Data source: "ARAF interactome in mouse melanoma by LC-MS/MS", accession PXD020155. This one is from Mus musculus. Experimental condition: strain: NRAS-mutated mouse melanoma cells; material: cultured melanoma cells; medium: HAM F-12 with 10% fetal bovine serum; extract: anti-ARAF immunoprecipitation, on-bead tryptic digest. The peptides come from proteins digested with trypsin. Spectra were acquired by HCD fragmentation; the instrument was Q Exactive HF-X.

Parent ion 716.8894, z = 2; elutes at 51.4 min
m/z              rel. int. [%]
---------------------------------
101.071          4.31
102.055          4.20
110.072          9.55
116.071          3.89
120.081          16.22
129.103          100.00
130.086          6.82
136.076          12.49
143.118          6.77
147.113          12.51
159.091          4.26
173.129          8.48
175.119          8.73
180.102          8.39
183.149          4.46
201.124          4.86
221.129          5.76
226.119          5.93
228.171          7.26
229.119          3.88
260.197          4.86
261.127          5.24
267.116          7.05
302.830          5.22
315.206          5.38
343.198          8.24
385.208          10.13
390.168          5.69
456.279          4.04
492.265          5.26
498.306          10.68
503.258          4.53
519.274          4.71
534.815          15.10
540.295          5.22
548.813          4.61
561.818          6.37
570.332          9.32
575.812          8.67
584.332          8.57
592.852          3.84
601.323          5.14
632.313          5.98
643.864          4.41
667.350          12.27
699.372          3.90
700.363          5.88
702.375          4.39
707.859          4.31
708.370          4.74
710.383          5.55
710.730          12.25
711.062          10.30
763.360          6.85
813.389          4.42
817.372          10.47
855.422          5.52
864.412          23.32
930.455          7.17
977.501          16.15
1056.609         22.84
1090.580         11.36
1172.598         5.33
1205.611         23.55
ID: VKDLLTMNEELK (confidence 0.99)
Molecular formula: C62H109N15O21S
Calculated mass: 1431.7643 Da
Backbone bonds with an ion: 9 of 11
Protein's organism: Mus musculus
Stretches of unproven order: N8-E10
Fragment annotation:
- 102.055: immonium E
- 129.103: y1-18
- 130.086: y1-17
- 147.113: y1
- 228.171: b2
- 260.197: y2
- 315.206: a3
- 343.198: b3
- 456.279: b4
- 632.313: y5
- 667.350: y11^2
- 708.370: precursor-17^2
- 763.360: y6
- 864.412: y7
- 977.501: y8
- 1090.580: y9
- 1205.611: y10